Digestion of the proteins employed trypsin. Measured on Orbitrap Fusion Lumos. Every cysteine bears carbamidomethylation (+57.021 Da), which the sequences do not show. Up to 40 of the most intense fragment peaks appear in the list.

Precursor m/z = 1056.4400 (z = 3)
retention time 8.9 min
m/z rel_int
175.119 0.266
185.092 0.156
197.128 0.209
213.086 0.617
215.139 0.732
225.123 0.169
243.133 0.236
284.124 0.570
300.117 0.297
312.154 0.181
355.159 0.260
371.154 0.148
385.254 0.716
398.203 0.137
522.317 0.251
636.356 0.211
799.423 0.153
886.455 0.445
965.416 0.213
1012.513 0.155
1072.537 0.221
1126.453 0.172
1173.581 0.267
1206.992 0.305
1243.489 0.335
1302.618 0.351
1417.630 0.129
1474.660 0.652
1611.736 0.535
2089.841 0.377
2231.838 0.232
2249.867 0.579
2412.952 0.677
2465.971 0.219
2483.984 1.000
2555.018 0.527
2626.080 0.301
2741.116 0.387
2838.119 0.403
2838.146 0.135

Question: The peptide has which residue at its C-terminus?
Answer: Residue: arginine (R).

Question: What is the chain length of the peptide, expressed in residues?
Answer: Its length is 27 residues.

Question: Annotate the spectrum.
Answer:
175.119 → y1 +R
385.254 → y3 +PI
522.317 → y4 +H
636.356 → y5 +N
799.423 → y6 +Y
886.455 → y7 +S
1072.537 → y8 +W
1173.581 → y9 +T
1302.618 → y10 +E
1417.630 → y11 +D
1474.660 → y12 +G
1611.736 → y13 +H
965.416 → y16^2 +SAC
2089.841 → y17 +C
2249.867 → y18 +C
2412.952 → y19 +Y
1206.992 → y19^2
2483.984 → y20 +A
2555.018 → y21 +A
2626.080 → y22 +A
2741.116 → y23 +D
2838.146 → y24 +P
243.133 → b2 +EL
2231.838 → y18-18
2465.971 → y20-18
225.123 → b2-18
312.154 → b3-18
215.139 → a2
185.092 → internal-SP
213.086 → internal-PD
284.124 → internal-PDA
300.117 → internal-SPD
355.159 → internal-PDAA
371.154 → internal-SPDA

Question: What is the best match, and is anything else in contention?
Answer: ELSPDAAAYCCSACHGDETWSYNHPIR, probability 99%

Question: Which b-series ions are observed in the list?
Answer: b2.

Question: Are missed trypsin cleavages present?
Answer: No.